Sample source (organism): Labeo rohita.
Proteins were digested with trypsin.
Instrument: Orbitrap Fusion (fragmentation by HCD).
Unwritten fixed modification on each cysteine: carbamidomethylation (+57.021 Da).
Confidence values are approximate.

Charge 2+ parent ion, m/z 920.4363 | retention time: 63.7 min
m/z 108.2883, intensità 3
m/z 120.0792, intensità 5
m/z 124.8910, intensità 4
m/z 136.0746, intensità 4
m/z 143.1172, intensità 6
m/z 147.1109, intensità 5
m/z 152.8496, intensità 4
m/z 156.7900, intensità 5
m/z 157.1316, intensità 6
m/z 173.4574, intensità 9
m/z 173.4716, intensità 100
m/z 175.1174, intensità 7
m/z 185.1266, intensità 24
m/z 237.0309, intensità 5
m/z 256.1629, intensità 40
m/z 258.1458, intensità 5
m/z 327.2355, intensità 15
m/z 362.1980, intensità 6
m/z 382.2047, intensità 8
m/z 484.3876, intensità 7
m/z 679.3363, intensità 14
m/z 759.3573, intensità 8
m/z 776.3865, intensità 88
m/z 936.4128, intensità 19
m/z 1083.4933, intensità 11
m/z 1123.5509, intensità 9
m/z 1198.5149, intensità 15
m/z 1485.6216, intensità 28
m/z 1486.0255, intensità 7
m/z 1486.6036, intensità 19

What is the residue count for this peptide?
It has 17 residues.

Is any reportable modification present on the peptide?
No, none.

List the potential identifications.
  IAAVGTEDFCPPGYNTK: 0.99

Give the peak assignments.
147.11: y_1, 362.20: y_3, 679.34: y_6, 776.39: y_7, 936.41: y_8, 1083.49: y_9, 1198.51: y_10, 1485.62: y_13, 185.13: b_2, 256.16: b_3, 759.36: y_7-NH3, 157.13: a_2, 120.08: immonium F, 136.07: immonium Y

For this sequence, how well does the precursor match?
Theory gives m/z 920.4327; the error is then +3.9 ppm.

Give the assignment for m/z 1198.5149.
The annotation at m/z 1198.5149 is y_10, which stands for the last 10 residues (DFCPPGYNTK), charge 1+.

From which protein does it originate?
Decorin (ROHU_026585, A0A498M9M2), residues 367 to 383; number of other genes with the same peptide: 1.